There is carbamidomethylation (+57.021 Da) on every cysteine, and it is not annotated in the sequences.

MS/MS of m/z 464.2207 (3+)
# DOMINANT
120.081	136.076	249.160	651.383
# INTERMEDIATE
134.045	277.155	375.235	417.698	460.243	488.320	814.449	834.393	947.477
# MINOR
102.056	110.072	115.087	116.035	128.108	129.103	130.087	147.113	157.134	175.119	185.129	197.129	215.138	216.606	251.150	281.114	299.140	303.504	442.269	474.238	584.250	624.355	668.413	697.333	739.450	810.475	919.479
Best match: IHPHEYGLYFD [99%]
Modified residues: none
Calculated monoisotopic mass: 1389.6354 Da
Precursor error: +3.5 ppm
Bond coverage: 5 of 10
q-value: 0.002
Protein match: Glutamine synthetase (glnA, A0ABT6TCY0)
Residues: 463-473
Order taken from the database: I1-H2, P3-G7
What each peak is:
* 134.05 = y1+
* 281.11 = y2+
* 251.15 = b2+
* 834.39 = b7+
* 417.70 = b7++
* 947.48 = b8+
* 474.24 = b8++
* 116.04 = y1-H2O+
* 919.48 = a8+
* 249.16 = int(LY-CO)
* 277.16 = int(LY)
* 584.25 = int(PHEYG)
* 697.33 = int(PHEYGL)
* 102.06 = immonium E
* 110.07 = immonium H
* 120.08 = immonium F
* 136.08 = immonium Y

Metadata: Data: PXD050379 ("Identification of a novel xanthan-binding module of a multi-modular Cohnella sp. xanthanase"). Origin (species): Cohnella sp. Proteins were subjected to digestion with trypsin. Spectra from Q Exactive HF, fragmentation method HCD.